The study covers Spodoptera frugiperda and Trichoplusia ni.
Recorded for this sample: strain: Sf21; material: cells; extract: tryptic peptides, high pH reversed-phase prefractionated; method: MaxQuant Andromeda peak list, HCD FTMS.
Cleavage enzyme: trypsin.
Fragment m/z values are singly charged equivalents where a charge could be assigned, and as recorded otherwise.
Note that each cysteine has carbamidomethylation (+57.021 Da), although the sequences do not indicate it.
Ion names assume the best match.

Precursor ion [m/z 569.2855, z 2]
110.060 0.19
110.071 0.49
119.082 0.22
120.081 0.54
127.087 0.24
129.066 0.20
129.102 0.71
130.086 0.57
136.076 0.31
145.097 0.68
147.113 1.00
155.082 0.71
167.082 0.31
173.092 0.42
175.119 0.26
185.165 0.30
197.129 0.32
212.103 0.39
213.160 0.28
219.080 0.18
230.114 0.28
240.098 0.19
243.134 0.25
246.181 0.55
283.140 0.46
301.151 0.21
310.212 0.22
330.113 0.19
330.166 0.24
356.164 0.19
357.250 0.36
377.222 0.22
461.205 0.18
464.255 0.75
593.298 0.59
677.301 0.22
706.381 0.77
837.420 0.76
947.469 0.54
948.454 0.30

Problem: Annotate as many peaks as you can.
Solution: y1 +K = 147.113; y2 +V = 246.181; y3 +M = 377.222; y4 +S = 464.255; y5 +E = 593.298; y6 +L = 706.381; y7 +M = 837.420; b2 +AT = 173.092; b3 +Q = 301.151; y1-H2O = 129.102; y1-NH3 = 130.086; y8-H2O = 947.469; y8-NH3 = 948.454; b2-H2O = 155.082; b3-H2O = 283.140; a2 = 145.097; int(TQ-H2O) = 212.103; int(SM) = 219.080; int(TQ) = 230.114; int(LE) = 243.134; int(LES) = 330.166; int(MLES) = 461.205

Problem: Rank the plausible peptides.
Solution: ATQMLESMVK
ID confidence: firm
Runners-up: none in contention